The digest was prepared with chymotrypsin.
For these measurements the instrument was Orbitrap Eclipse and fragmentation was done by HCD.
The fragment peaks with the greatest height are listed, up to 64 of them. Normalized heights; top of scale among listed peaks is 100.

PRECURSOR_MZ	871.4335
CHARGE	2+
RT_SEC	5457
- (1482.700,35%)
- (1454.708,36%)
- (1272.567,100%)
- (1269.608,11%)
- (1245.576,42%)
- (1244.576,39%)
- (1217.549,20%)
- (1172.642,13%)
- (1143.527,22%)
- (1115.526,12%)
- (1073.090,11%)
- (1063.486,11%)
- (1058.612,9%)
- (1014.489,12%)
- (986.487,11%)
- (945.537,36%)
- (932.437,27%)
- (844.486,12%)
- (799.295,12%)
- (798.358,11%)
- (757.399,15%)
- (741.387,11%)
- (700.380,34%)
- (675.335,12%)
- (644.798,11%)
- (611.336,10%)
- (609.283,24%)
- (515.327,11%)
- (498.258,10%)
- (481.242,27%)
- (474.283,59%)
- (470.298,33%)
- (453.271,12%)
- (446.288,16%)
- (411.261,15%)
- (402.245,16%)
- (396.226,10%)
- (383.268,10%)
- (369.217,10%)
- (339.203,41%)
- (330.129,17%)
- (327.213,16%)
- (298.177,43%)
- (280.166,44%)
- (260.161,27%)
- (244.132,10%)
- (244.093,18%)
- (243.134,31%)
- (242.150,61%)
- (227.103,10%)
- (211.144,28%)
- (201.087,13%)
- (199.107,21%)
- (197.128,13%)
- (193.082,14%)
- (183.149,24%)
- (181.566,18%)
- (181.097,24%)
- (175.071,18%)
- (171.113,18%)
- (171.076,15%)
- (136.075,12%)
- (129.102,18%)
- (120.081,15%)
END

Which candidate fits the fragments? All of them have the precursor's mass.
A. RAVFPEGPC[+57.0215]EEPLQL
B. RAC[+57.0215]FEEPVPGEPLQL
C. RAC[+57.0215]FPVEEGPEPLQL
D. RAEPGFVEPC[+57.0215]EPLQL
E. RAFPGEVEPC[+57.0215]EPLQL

A
The number of matched b and y ions is 10 for A, 5 for B, 5 for C, 6 for D and 6 for E.

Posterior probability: 99%
Annotated peaks:
ion	m/z
y2	260.161
y4	470.298
b3	327.213
b4	474.283
b6	700.380
b7	757.399
b9	1014.489
b10	1143.527
b11	1272.567
b13	1482.700
y2-18	242.150
y2-17	243.134
y4-17	453.271
a4	446.288
a9	986.487
a10	1115.526
a11	1244.576
a13	1454.708
internal-PLQ	339.203
immonium F	120.081
a11 13C	1245.576